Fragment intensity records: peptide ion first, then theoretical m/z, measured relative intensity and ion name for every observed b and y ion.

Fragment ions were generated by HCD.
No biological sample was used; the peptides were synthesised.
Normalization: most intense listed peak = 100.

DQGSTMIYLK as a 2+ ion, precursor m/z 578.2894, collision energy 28
147.1128 <12> y1;
244.0928 <39> b2;
260.1969 <10> y2;
301.1143 <8> b3;
388.1463 <2> b4;
423.2602 <22> y3;
489.1940 <4> b5;
536.3442 <10> y4;
768.4324 <19> y6;
855.4645 <15> y7;
912.4859 <100> y8

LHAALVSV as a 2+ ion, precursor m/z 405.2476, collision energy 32
118.0863 <68> y1;
205.1183 <100> y2;
251.1503 <58> b2;
322.1874 <48> b3;
393.2245 <90> b4;
488.3079 <2> y5;
506.3085 <70> b5;
605.3770 <19> b6;
692.4090 <5> b7

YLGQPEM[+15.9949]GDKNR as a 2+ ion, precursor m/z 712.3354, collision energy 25
277.1547 <33> b2;
417.2568 <17> y3;
462.2347 <33> b4;
481.7216 <25> y8++;
574.2617 <58> y10++;
630.8037 <17> y11++;
962.4360 <100> y8;
1147.5160 <17> y10

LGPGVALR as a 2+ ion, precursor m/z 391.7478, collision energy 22
171.1128 <4> b2;
306.6950 <100> y6++;
335.2057 <12> y7++;
359.2401 <5> y3;
424.2554 <1> b5;
458.3085 <2> y4;
515.3300 <7> y5;
612.3828 <8> y6;
669.4042 <11> y7

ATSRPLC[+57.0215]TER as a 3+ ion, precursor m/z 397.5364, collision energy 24
173.0921 <7> b2;
175.1190 <3> y1;
388.1920 <2> y6++;
405.2092 <5> y3;
466.2426 <4> y7++;
509.7585 <100> y8++;
560.2824 <50> y9++;
775.3767 <4> y6

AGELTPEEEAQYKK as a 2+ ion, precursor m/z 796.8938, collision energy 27
129.0659 <2> b2;
147.1128 <2> y1;
258.1085 <20> b3;
275.2078 <2> y2;
371.1925 <10> b4;
438.2711 <3> y3;
472.2402 <21> b5;
561.2773 <14> y9++;
566.3297 <1> y4;
611.8011 <14> y10++;
637.3668 <3> y5;
668.3432 <7> y11++;
732.8644 <3> y12++;
761.3752 <2> y13++;
766.4094 <3> y6;
895.4520 <3> y7;
1024.4945 <2> y8;
1121.5474 <100> y9;
1222.5950 <20> y10;
1335.6791 <3> y11

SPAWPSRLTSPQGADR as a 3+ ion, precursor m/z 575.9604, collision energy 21
185.0921 <3> b2;
256.1292 <10> b3;
322.1616 <3> y6++;
442.2085 <21> b4;
642.8364 <100> y12++;
735.8760 <21> y13++;
771.3946 <17> y14++

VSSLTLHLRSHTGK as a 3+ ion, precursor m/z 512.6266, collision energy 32
147.1128 <6> y1;
187.1077 <12> b2;
204.1343 <4> y2;
305.1819 <7> y3;
468.2621 <11> y8++;
524.8041 <9> y9++;
529.2729 <1> y5;
575.3280 <27> y10++;
631.8701 <16> y11++;
666.8727 <8> b12++;
675.3860 <60> y12++;
685.3740 <5> y6;
718.9020 <100> y13++;
798.4581 <9> y7;
935.5170 <13> y8;
1048.6011 <4> y9;
1149.6487 <3> y10

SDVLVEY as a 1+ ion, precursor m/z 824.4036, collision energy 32
182.0812 <2> y1;
203.0663 <6> b2;
302.1347 <100> b3;
311.1237 <2> y2;
410.1922 <1> y3;
415.2187 <39> b4;
514.2871 <7> b5

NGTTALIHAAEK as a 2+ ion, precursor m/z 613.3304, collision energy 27
147.1128 <16> y1;
172.0717 <23> b2;
273.1194 <27> b3;
276.1554 <12> y2;
347.1925 <13> y3;
374.1670 <4> b4;
391.2320 <2> y7++;
418.2296 <25> y4;
426.7505 <5> y8++;
445.2041 <8> b5;
477.2744 <21> y9++;
527.7982 <33> y10++;
540.2776 <8> b11++;
555.2885 <57> y5;
556.3090 <45> y11++;
558.2882 <9> b6;
668.3726 <59> y6;
671.3723 <5> b7;
781.4567 <62> y7;
808.4312 <10> b8;
852.4938 <61> y8;
879.4683 <6> b9;
950.5054 <10> b10;
953.5414 <100> y9;
1054.5891 <14> y10;
1079.5480 <11> b11;
1111.6106 <4> y11